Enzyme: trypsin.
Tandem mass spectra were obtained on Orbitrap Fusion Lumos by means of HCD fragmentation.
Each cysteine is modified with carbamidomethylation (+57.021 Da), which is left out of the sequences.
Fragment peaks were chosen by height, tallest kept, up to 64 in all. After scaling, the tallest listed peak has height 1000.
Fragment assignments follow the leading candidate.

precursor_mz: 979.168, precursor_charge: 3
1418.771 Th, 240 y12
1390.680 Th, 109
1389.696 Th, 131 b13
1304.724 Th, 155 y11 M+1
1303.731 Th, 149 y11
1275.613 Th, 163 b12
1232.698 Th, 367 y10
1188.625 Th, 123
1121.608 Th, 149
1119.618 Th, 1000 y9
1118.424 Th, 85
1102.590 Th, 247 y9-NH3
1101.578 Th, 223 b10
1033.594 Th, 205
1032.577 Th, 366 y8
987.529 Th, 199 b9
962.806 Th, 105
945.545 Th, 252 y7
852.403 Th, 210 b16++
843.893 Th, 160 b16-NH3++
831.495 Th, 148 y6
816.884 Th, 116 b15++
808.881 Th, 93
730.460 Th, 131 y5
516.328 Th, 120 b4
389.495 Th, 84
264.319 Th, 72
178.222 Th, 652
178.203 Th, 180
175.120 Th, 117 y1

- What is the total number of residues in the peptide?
  Number of residues: 26.

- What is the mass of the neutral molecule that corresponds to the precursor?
  It comes to 2934.482 Da, via (m/z − 1.00728) × 3.

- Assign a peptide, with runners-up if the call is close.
  VLFRPSDTANSSNQDALSSNTSLK(+114.04)LR
Assignment confidence: near certain, 99%